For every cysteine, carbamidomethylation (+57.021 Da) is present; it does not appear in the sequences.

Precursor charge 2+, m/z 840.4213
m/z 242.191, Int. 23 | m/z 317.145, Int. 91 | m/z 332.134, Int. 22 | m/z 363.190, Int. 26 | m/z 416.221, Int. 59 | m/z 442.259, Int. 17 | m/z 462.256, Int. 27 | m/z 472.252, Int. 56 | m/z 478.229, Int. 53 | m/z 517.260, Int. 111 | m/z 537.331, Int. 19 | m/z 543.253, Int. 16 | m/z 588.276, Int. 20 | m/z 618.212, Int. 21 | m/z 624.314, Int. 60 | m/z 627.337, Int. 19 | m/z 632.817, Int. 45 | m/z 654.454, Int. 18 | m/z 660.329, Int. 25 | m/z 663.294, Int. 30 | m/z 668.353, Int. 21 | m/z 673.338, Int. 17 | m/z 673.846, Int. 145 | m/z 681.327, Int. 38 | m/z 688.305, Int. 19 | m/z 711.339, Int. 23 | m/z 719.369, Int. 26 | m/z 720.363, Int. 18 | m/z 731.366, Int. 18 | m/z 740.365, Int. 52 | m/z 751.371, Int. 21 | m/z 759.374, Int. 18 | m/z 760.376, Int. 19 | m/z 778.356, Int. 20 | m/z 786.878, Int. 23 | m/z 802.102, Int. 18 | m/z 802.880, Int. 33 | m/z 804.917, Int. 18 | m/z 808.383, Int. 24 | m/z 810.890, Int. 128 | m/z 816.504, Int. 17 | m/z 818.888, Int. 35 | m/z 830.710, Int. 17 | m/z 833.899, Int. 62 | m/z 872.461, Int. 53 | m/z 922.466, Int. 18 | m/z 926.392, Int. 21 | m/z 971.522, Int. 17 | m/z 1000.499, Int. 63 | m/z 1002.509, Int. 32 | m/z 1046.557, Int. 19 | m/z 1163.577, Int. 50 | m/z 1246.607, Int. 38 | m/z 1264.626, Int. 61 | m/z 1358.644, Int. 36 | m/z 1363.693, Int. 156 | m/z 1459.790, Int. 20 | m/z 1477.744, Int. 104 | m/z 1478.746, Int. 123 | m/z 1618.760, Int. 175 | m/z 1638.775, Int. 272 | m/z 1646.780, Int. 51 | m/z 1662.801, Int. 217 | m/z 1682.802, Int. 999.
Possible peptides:
#1 AELKGEMLQYTVNPS (firm, 99%)
Modifications: none
Mass error: +2.6 ppm
Share of listed intensity explained: 34%
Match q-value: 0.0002
Source protein: TonB dependent receptor (CCNA_03615, A0A0H3CDK2)
Residues: 512-526
Fragment assignments:
317.145 y3+
416.221 y4+
517.260 y5+
808.383 y7+
740.365 y13++
442.259 b4+
759.374 b7+
872.461 b8+
1000.499 b9+
1163.577 b10+
1264.626 b11+
632.817 b11++
1363.693 b12+
1477.744 b13+
663.294 y6-NH3+
731.366 y13-H2O++
1246.607 b11-H2O+
624.314 b11-NH3++
673.338 b12-H2O++
673.846 b12-NH3++
478.229 internal YTVN
1478.746 b13+ 13C

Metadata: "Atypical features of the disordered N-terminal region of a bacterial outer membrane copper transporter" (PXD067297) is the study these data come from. Source species: Caulobacter vibrioides NA1000. Sample details: strain: NA1000; medium: PYE. Proteins were proteolysed with trypsin. Instrument: timsTOF Pro.